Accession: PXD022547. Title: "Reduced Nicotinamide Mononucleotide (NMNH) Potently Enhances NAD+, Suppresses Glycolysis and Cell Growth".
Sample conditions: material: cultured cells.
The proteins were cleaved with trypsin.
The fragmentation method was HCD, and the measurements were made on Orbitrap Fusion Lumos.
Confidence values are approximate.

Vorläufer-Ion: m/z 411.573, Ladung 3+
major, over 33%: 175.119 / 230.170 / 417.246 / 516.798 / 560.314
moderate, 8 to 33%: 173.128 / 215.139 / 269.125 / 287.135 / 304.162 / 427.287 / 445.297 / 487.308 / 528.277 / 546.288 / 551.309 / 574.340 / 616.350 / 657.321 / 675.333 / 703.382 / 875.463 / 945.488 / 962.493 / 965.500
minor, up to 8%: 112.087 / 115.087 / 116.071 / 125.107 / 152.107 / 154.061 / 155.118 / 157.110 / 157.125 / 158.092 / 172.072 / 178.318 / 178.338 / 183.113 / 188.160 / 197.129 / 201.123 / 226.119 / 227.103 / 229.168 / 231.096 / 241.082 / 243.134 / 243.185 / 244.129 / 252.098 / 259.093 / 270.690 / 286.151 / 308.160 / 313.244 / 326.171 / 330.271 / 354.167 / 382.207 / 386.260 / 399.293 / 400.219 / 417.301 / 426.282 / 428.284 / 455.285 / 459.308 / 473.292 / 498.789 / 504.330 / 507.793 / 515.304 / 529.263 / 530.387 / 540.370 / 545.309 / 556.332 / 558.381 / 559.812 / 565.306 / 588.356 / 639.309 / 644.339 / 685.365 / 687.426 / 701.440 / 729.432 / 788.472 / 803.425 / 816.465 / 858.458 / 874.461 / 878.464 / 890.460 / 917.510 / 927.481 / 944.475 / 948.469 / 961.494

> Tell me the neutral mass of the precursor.
1231.697 Da, found by subtracting 1.00728 from the m/z and multiplying the difference by 3.

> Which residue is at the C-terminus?
R = arginine.

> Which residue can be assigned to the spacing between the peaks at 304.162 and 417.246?
The difference is 113.084, which corresponds to leucine or isoleucine (L/I), residue mass 113.084.

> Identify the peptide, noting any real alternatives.
LSK(tmt)EEIER (confident)

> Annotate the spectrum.
y7(2+): 560.314
intact tag: 230.170
y1: 175.119
y6(2+): 516.798
y3: 417.246
int(SK(tmt)-H2O): 427.287
y5: 675.333
int(SK(tmt)): 445.297
y4: 546.288
int(SK(tmt)EE): 703.382
y2: 304.162
a2: 173.128
int(SK(tmt)E): 574.340
y7-H2O(2+): 551.309
y2-NH3: 287.135
int(K(tmt)EE): 616.350
y4-H2O: 528.277
y5-H2O: 657.321
int(K(tmt)E): 487.308
int(EI-CO): 215.139
y1-NH3: 158.092
int(EE): 259.093
b2-H2O: 183.113
b2: 201.123
b3: 558.381
b5: 816.465
int(EI): 243.134
y3-NH3: 400.219
a5: 788.472
int(EE-H2O): 241.082
y6-H2O(2+): 507.793
a3: 530.387
int(K(tmt)EEI): 729.432
y2-H2O: 286.151
int(EE-CO): 231.096
R-NH3 immonium: 112.087
int(SK(tmt)-CO): 417.301
b3-H2O(2+): 270.690
b3-H2O: 540.370
b4: 687.426
y1-H2O: 157.110
int(SK(tmt)E-H2O): 556.332
y4-NH3: 529.263

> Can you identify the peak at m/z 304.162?
For m/z 304.162, the assignment is y2: the last 2 residues (ER), charge 1+.

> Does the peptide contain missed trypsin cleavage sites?
Count: 1. Location: after K3.

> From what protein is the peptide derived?
Heat shock 70 kDa protein 1-like (HSPA1L, P34931), residues 512 to 519 (not unique: other genes encoding it, 1).